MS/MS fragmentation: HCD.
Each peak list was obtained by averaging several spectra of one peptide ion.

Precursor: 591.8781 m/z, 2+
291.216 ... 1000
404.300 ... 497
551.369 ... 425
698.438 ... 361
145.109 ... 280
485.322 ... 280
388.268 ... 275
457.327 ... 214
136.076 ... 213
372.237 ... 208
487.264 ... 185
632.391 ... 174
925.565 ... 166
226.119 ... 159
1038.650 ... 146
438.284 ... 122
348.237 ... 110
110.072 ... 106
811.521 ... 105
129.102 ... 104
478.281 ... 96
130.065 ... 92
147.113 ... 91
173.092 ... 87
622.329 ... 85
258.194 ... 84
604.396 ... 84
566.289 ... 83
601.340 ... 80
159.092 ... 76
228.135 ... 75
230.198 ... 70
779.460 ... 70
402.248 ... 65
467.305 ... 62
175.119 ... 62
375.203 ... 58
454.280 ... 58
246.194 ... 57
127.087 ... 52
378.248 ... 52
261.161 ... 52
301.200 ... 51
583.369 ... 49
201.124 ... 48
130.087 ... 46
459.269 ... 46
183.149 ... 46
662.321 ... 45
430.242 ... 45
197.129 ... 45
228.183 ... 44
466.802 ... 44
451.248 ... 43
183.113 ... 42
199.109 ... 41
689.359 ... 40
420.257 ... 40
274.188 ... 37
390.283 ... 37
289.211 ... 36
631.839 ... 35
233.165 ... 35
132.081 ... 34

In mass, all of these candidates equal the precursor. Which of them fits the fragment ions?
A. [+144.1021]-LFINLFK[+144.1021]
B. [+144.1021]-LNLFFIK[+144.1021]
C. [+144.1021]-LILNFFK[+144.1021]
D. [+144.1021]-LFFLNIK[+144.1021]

Answer: B ([+144.1021]-LNLFFIK[+144.1021]). Count the b and y ions that match: 6 for A, 11 for B, 4 for C and 5 for D.

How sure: 0.99
Annotated peaks: whole tag 145.109 | internal NL 228.135 | a1 230.198 | internal LF-28 233.165 | b1 258.194 | internal LF 261.161 | y1-17 274.188 | y1 291.216 | b2 372.237 | internal NLF 375.203 | y2 404.300 | a3 457.327 | b3 485.322 | y3 551.369 | parent-17^2+ 583.369 | a4 604.396 | b4 632.391 | y4 698.438 | b5 779.460 | y5 811.521 | y6 925.565